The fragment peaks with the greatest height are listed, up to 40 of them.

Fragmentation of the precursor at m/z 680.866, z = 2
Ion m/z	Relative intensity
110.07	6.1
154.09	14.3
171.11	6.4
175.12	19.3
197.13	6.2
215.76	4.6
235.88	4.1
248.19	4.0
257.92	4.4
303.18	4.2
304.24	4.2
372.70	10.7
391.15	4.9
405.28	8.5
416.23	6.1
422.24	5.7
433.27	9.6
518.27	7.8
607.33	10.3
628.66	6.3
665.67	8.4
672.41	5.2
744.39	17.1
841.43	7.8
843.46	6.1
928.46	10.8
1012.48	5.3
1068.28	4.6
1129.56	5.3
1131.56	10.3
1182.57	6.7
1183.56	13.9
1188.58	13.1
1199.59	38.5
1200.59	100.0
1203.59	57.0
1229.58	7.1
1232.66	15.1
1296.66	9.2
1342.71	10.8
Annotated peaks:
110.07,imm H
175.12,y(1)+
303.18,y(2)+
372.70,b(4)++
405.28,a(1)+
422.24,b(5)++
433.27,b(1)+
518.27,y(4)+
607.33,b(3)+
744.39,b(4)+
841.43,y(7)+
843.46,b(5)+
928.46,y(8)+
Match: [+304.2071]-QSSHVQSQR (confidence 0.99)
Modified residues: a TMTpro tag on the N-terminus
Share of listed intensity explained: 25%
Bond coverage: 7 of 8
Neutral mass: 1359.717 Da

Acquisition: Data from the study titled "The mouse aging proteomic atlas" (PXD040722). Taxonomy: Mus musculus. Proteomic atlas of aging across eight mouse tissues (aorta, brain, heart, kidney, liver, lung, gastrocnemius muscle, abdominal skin) from male mice aged 6, 15, 24 and 30 months, with 4 biological replicates per age. Whole-tissue lysates and, for five tissues, a low-soluble protein-enriched fraction were analysed with TMT16plex labelling, so each multiplexed run combines all ages. The sample: strain: C57BL/6J; genotype: wild type; mixed in run: ages 6, 15, 24 and 30 months. The proteins were cleaved with trypsin. The instrument was Orbitrap Fusion Lumos.